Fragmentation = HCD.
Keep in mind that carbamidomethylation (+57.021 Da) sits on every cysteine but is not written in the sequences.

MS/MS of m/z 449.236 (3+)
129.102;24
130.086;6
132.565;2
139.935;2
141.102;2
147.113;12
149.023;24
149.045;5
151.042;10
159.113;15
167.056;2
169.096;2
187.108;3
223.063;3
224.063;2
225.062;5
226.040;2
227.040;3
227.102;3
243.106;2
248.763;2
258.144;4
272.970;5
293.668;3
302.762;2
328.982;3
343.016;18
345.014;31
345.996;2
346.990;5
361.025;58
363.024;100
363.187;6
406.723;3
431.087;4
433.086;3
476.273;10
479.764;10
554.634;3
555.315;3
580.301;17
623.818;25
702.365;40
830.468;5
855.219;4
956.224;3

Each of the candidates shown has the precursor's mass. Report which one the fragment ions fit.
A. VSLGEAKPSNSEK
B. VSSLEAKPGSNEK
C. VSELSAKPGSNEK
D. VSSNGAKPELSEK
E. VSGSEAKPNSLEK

Option D.

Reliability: very high, 99%
Peak labels: 147.113 y1; 363.187 y3; 476.273 y4; 702.365 y6; 830.468 y7; 479.764 y9++; 580.301 y11++; 623.818 y12++; 187.108 b2; 129.102 y1-H2O; 130.086 y1-NH3; 258.144 y2-H2O; 169.096 b2-H2O; 159.113 a2